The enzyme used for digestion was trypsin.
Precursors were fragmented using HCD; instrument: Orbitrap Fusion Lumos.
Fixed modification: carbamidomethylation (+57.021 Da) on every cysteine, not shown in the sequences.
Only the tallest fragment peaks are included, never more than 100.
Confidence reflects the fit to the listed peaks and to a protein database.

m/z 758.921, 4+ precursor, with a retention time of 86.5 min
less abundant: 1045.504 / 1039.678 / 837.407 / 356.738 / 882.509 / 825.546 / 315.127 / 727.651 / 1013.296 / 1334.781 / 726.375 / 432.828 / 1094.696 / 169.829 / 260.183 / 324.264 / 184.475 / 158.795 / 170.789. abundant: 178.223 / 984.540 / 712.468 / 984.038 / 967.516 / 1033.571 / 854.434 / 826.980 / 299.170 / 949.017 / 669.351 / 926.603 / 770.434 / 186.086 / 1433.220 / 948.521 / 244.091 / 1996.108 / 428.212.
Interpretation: NALEQLGQIVADQLENGAEITLPGIGKLK 99%
Elemental formula: C133H226N36O44 | Calculated monoisotopic mass: 3031.6554 Da | Share of listed intensity explained: 68% | Bonds covered: 15 of 28 | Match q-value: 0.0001 | Observed mass: 3031.655 Da | Order not fixed by the main ion series: N1-A2, Q5-L6, D12-Q13, E15-E19, P23-K29
Assignments: {"y7+": 712.468, "y7++": 356.738, "y8+": 825.546, "y9+": 926.603, "y10+": 1039.678, "y15++": 770.434, "y16++": 826.980, "y18++": 948.521, "y19++": 984.038, "y20++": 1033.571, "b2+": 186.086, "b3+": 299.170, "b4+": 428.212, "b6+": 669.351, "b7+": 726.375, "b8+": 854.434, "b9+": 967.516, "b8-NH3+": 837.407, "int(DQ)": 244.091, "int(ADQ)": 315.127, "y18++ M+1": 949.017, "y19++ M+1": 984.540}